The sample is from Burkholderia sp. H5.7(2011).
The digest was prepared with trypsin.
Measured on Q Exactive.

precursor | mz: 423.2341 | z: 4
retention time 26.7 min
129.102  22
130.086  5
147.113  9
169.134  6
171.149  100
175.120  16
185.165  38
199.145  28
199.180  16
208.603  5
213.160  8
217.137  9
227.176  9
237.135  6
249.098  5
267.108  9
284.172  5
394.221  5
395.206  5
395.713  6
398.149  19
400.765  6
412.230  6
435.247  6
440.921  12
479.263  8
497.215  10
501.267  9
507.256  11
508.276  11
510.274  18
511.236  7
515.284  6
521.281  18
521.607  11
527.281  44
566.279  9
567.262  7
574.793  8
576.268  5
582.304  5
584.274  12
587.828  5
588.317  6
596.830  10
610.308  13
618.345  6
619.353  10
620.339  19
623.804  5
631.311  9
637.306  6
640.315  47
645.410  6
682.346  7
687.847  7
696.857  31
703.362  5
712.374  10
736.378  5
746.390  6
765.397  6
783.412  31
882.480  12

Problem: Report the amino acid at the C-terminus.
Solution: Lysine, K.

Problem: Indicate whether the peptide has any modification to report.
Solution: None to report.

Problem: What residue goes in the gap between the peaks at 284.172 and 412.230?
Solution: The step is 128.058; glutamine (Q) has residue mass 128.059 and matches it.

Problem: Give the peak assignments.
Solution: 147.113 y1 +K; 284.172 y2 +H; 412.230 y3 +Q; 584.274 y5 +GD; 712.374 y6 +K; 783.412 y7 +A; 882.480 y8 +V; 510.274 y9(2+) +H; 574.793 y10(2+) +E; 640.315 y11(2+) +M; 696.857 y12(2+) +L; 746.390 y13(2+) +V; 199.145 b2 +VV; 129.102 y1-H2O; 130.086 y1-NH3; 394.221 y3-H2O; 395.206 y3-NH3; 765.397 y7-H2O; 501.267 y9-H2O(2+); 631.311 y11-H2O(2+); 687.847 y12-H2O(2+); 171.149 a2; 185.165 int VL-CO; 213.160 int VL; 237.135 int HV; 249.098 int EH-H2O; 267.108 int EH; 398.149 int MEH; 497.215 int MEHV; 511.236 int LMEH

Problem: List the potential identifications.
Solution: VVVLMEHVAKGDQHK
Estimated confidence: 99%

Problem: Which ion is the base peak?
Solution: The peak at m/z 171.149 is assigned to a2, which represents the first 2 residues (VV), charge 1+, minus CO.